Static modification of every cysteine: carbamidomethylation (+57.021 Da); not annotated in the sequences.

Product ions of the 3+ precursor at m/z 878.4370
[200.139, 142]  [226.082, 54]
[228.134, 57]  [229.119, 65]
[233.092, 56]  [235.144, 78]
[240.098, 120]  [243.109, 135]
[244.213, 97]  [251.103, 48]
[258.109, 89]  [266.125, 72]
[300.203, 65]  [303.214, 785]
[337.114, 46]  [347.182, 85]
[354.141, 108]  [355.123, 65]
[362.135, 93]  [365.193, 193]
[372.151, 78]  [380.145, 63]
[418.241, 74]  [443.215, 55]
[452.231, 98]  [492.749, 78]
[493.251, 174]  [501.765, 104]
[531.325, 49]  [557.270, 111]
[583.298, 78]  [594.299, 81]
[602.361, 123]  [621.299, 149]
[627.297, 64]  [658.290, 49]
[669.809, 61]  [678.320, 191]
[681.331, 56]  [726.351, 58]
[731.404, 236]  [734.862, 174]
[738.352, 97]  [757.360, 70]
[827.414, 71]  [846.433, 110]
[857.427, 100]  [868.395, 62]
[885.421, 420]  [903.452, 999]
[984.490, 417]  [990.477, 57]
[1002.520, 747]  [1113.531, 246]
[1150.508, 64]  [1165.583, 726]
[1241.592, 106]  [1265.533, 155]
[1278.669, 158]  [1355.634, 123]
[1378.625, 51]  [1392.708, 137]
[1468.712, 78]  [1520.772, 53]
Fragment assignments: y2 +KR at 303.21, y3 +D at 418.24, y4 +I at 531.33, y5 +A at 602.36, y6 +E at 731.40, y7 +D at 846.43, y8 +G at 903.45, y8++ at 452.23, y9 +V at 1002.52, y9++ at 501.77, y10 +Y at 1165.58, y10++ at 583.30, y11 +L at 1278.67, y12 +N at 1392.71, y13 +Q at 1520.77, b2 +NL at 228.13, b3 +H at 365.19, b4 +Q at 493.25, b5 +T at 594.30, b6 +S at 681.33, b7 +G at 738.35, b8 +F at 885.42, b8++ at 443.22, b9 +V at 984.49, b9++ at 492.75, b10 +E at 1113.53, b10++ at 557.27, b11 +Q at 1241.59, b11++ at 621.30, b12 +N at 1355.63, b12++ at 678.32, b13 +L at 1468.71, b13++ at 734.86, b3-H2O at 347.18, b8-NH3 at 868.40, b12-NH3++ at 669.81, b13-NH3++ at 726.35, a2 at 200.14, a8 at 857.43, internal VE at 229.12, internal EQ-H2O at 240.10, internal QN at 243.11, internal EQ at 258.11, internal HQ at 266.13, internal EQN-H2O at 354.14, internal EQN at 372.15
Candidate: NLHQTSGFVEQNLYVGDEAIDKR 0.99
Modifications: none
Monoisotopic mass: 2632.2881 Da
Precursor mass error: +0.4 ppm
Share of listed intensity explained: 87%
Neutral mass: 2632.289 Da
Residues the ladder does not order: N1-L2, K22-R23

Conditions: The sample derives from Entamoeba histolytica HM-1:IMSS. The sample: strain: HM-1:IMSS; material: trophozoites; genotype: empty vector (pEhEx-HA mock); treatment: DSP crosslinking; medium: BIS medium; extract: anti-HA co-immunoprecipitation eluate. Cleavage enzyme: trypsin. Spectra were acquired on Orbitrap Fusion Lumos.